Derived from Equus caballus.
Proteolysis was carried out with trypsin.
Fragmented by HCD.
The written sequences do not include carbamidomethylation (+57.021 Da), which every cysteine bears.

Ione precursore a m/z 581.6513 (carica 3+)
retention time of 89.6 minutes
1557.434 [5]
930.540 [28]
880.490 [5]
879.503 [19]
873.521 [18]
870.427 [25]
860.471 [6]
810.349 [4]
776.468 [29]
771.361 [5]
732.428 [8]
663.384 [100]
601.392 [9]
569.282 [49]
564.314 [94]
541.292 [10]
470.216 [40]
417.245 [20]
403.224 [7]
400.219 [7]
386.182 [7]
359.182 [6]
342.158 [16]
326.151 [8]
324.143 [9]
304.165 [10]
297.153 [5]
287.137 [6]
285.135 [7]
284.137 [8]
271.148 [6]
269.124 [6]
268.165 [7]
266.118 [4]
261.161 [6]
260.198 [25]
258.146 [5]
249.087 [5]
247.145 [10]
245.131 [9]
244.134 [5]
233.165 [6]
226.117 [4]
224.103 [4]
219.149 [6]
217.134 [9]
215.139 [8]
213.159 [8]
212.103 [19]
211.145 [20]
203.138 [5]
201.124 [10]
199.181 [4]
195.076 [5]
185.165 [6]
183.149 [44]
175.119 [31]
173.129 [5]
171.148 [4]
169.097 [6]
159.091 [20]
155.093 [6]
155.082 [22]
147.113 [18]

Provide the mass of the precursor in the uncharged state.
With 1.00728 as the proton mass, (m/z − 1.00728) × 3 = 1741.932 Da.

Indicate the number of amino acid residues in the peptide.
15 residues long.

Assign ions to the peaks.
{"155.082": "internal-GP", "175.119": "y1", "183.149": "internal-PI-CO", "185.165": "internal-IV-CO", "211.145": "internal-PI", "213.159": "internal-IV", "217.134": "internal-PF-CO", "219.149": "internal-VF-CO", "233.165": "internal-FI-CO", "245.131": "internal-PF", "247.145": "internal-VF", "261.161": "internal-FI", "268.165": "internal-GPI", "285.135": "internal-FH", "287.137": "y2-NH3", "304.165": "y2", "324.143": "b3-H2O", "342.158": "b3", "400.219": "y3-NH3", "417.245": "y3", "470.216": "b4", "541.292": "a5", "564.314": "y4", "569.282": "b5", "663.384": "y5", "776.468": "y6", "870.427": "b8", "873.521": "y7", "930.540": "y8"}

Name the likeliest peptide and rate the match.
1) GFHQVPFGPIVFIER (firm)

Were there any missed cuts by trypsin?
None.

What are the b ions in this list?
b3, b4, b5 and b8.